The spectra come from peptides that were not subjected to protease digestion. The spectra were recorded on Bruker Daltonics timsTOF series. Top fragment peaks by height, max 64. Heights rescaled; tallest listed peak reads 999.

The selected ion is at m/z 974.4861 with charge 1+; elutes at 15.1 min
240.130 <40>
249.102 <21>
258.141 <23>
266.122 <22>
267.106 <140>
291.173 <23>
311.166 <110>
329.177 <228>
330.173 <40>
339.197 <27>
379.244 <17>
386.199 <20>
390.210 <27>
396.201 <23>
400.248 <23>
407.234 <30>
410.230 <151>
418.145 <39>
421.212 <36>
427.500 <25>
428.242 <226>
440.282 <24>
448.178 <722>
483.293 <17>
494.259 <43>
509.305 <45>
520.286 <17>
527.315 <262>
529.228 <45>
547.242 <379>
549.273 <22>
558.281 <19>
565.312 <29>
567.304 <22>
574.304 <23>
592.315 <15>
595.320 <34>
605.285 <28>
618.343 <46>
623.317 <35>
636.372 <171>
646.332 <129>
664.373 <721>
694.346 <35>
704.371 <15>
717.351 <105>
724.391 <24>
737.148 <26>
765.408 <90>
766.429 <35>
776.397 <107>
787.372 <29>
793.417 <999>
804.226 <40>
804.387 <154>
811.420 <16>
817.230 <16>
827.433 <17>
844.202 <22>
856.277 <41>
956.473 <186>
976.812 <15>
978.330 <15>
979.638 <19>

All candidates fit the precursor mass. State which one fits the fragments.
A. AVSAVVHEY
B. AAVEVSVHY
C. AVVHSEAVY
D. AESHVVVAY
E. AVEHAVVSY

It is A, AVSAVVHEY.

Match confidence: 0.99
Fragment annotation: {"b3": 258.141, "int(HE)": 267.106, "b4-H2O": 311.166, "b4": 329.177, "a5": 400.248, "int(AVVH)": 407.234, "b5-H2O": 410.230, "b5": 428.242, "y3": 448.178, "b6-H2O": 509.305, "b6": 527.315, "y4-H2O": 529.228, "y4": 547.242, "a7": 636.372, "y5": 646.332, "b7": 664.373, "y6": 717.351, "b8": 793.417, "y7": 804.387, "p-H2O": 956.473}